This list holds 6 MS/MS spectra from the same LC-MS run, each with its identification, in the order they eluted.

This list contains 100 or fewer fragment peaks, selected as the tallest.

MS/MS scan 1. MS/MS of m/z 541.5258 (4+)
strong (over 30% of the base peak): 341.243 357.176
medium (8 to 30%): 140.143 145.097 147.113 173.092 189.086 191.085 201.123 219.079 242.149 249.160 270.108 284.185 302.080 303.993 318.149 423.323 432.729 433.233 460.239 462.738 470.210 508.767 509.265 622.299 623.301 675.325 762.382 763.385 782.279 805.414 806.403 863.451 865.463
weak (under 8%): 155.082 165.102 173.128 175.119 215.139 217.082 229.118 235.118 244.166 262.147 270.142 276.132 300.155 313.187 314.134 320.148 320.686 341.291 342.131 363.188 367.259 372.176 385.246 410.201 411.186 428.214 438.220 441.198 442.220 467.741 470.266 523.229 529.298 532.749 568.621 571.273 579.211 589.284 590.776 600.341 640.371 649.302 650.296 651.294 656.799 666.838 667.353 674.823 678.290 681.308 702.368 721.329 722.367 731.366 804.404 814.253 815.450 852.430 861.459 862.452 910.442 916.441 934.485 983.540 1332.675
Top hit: ATSTVPHHPHDPALIEPSEK (prob. 0.99)
Modified residues: none | Error: -0.7 ppm | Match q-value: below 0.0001
Peak annotations:
mz,ion
145.097,a2
147.113,y1
155.082,b2-H2O
173.092,b2
363.188,y3
460.239,b5
568.621,b16^3+
571.273,y5-H2O
589.284,y5
590.776,b11^2+
666.838,y12^2+
674.823,b13^2+
675.325,b13^2+ isotope
702.368,y6
722.367,b14-H2O^2+
731.366,b14^2+
815.450,y7
852.430,b16^2+
983.540,y9
1332.675,y12

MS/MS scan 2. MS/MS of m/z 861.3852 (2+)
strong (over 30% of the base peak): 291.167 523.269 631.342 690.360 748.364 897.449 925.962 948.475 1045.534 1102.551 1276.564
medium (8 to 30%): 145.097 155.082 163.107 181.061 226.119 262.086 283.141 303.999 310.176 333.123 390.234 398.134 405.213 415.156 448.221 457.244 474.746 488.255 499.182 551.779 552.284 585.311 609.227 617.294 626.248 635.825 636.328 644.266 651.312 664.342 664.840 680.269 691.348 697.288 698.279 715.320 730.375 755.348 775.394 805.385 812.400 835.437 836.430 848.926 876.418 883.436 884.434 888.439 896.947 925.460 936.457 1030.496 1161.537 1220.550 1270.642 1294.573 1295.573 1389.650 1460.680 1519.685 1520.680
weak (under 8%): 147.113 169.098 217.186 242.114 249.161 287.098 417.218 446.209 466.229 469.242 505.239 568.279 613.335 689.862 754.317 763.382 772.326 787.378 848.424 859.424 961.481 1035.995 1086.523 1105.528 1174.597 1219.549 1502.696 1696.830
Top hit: NM[+15.9949]ALDMGNEIEAQNR (prob. 0.90)
Modified residues: oxidation on M2 | Error: +2.9 ppm | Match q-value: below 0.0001
Peak annotations:
mz,ion
262.086,b2
333.123,b3
417.218,y3
446.209,b4
488.255,y4
617.294,y5
730.375,y6
859.424,y7
1030.496,y9
1161.537,y10
1276.564,y11
1389.650,y12
1460.680,y13

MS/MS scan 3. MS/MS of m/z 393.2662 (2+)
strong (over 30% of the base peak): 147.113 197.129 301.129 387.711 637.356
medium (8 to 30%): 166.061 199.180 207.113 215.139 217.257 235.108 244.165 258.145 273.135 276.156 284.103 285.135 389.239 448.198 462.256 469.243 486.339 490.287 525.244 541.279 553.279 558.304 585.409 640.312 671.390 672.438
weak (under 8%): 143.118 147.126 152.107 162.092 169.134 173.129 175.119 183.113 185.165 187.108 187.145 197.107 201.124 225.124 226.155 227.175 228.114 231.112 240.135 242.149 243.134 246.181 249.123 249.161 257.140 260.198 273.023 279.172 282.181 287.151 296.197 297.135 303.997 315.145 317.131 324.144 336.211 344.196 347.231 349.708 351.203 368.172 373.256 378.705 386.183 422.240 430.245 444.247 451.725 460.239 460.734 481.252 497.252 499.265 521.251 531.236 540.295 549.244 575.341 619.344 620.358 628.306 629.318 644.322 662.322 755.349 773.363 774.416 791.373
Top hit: LSVIVVR (prob. 0.90)
Modified residues: none | Error: +1.0 ppm | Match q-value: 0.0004
Peak annotations:
mz,ion
173.129,a2
175.119,y1
183.113,b2-H2O
201.124,b2
282.181,b3-H2O
373.256,y3
486.339,y4
585.409,y5
672.438,y6
Probably co-isolated: EIYHFTLEK, charge 3, m/z 393.87; its peaks: y1 147.113, b2 243.134, y2 276.156, y3 389.239, y4 490.287, y5 637.356, y6 774.416, b6 791.373

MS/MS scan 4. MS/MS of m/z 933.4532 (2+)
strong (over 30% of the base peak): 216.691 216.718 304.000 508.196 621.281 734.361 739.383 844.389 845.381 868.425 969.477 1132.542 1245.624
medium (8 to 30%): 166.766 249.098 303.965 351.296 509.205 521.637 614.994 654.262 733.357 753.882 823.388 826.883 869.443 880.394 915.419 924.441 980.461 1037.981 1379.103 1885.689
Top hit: [-17.0265]-QHMQLLYTEPGATHTR (prob. 0.90)
Modified residues: cyclisation to pyroglutamate on the N-terminus | Error: +1.5 ppm | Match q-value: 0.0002
Peak annotations:
mz,ion
249.098,b2
508.196,b4
621.281,b5
734.361,b6
739.383,y7
868.425,y8
880.394,b7-NH3
924.441,parent-H2O^2+
969.477,y9
980.461,b8-H2O
1132.542,y10
1245.624,y11

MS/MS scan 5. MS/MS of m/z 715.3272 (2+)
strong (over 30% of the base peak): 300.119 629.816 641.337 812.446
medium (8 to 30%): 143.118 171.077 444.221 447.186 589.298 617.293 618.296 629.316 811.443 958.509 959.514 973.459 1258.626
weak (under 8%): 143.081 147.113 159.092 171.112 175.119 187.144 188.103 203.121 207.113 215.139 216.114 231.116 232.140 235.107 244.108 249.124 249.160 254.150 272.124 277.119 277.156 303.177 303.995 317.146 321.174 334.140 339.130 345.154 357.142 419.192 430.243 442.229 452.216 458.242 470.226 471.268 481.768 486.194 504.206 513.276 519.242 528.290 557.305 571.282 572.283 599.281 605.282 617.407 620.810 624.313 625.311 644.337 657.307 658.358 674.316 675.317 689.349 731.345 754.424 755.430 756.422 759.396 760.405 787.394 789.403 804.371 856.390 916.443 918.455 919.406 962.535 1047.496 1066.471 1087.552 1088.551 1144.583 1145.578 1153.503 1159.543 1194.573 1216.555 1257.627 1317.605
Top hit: LYSFDDGLNEEK (prob. 0.90)
Modified residues: none | Error: -0.7 ppm | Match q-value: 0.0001
Peak annotations:
mz,ion
147.113,y1
249.160,a2
277.156,b2
519.242,y4
689.349,y6
804.371,y7
919.406,y8
1066.471,y9
1153.503,y10
Probably co-isolated: ITGWGEETLPDGR, charge 2, m/z 715.85; its peaks: y1 175.119, b2 215.139, y2 232.140, y4 444.221, b4 458.242, y5 557.305, y6 658.358, y7 787.394, y8 916.443, y9 973.459, y10 1159.543, y11 1216.555, y12 1317.605

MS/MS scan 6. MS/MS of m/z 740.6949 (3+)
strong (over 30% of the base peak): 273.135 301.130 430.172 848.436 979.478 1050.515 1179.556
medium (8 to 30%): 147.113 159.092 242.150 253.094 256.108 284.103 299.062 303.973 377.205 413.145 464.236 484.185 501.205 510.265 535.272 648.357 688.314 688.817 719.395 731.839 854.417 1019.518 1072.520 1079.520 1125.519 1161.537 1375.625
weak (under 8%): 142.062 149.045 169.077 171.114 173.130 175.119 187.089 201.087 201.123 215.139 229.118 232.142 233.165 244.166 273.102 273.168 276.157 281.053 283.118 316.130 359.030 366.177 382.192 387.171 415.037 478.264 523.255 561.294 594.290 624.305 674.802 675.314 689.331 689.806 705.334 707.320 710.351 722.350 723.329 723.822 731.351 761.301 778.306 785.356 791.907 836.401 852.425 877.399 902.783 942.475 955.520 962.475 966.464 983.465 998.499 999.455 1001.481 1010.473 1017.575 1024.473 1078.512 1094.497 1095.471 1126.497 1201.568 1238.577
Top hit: MHILEETFAEPSLQATQM[+15.9949]K (prob. 0.90)
Modified residues: oxidation on M18 | Error: +1.2 ppm | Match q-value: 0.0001
Peak annotations:
mz,ion
147.113,y1
382.192,b3
478.264,y9-CH4SO^2+
510.265,y9^2+
523.255,y4
594.290,y5
675.314,y12-NH3^2+
705.334,y6-NH3
722.350,y6
836.401,b7-H2O
854.417,b7
955.520,y9-CH4SO
983.465,b8-H2O
1001.481,b8
1019.518,y9
1072.520,b9
1201.568,b10
Probably co-isolated: NWEAMEALASTEK, charge 2, m/z 740.34; its peaks: y2 276.157, b2 301.130, y3 377.205, b3 430.172, y4 464.236, y5 535.272, y6 648.357, y7 719.395, y8 848.436, y9 979.478, y10 1050.515, y11 1179.556

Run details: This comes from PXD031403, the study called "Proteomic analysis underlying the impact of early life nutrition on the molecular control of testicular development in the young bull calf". organism=Bos taurus. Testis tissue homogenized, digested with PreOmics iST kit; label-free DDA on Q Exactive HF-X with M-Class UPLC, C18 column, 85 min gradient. Sample details: material: testes parenchyma. The digestion used trypsin. The spectra were recorded with HCD fragmentation.